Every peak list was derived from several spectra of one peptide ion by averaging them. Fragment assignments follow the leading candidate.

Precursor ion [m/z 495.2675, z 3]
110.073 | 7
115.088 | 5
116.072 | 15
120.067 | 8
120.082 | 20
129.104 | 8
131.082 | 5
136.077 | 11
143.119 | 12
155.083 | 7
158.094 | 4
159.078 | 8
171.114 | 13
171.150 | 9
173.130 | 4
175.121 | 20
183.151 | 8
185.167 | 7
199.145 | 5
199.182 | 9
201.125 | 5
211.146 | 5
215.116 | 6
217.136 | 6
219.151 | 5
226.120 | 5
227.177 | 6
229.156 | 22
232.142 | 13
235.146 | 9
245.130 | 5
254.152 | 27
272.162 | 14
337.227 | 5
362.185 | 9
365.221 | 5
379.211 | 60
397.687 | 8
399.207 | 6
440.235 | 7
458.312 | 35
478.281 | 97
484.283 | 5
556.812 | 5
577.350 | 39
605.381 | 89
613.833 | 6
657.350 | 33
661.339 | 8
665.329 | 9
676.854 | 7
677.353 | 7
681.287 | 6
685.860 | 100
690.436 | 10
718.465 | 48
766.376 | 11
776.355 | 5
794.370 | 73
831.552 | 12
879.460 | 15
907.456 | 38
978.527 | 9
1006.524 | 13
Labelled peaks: 175.121 is y1 +R, 232.142 is y2 +G, 379.211 is y3 +F, 478.281 is y4 +V, 577.350 is y5 +V, 690.436 is y6 +L, 556.812 is y10(2+), 613.833 is y11(2+) +N, 657.350 is y12(2+) +S, 685.860 is y13(2+) +G, 171.114 is b2 +LG, 794.370 is b8, 907.456 is b9 +L, 1006.524 is b10 +V, 158.094 is y1-17, 215.116 is y2-17, 362.185 is y3-17, 676.854 is y13-18(2+), 677.353 is y13-17(2+), 776.355 is b8-18, 143.119 is a2, 766.376 is a8, 879.460 is a9, 978.527 is a10, 171.150 is int VV-28, 173.130 is int SL-28, 199.145 is int VV, 201.125 is int SL, 254.152 is int SLA-18, 272.162 is int SLA, 120.082 is imm F
Ranking: {"LGSNSLAELVVFGR, carrying a sodium ion in place of a proton (+21.982 Da) at an undetermined site": "99%"}

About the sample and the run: Biological source: Escherichia coli. Fragmentation was done with HCD.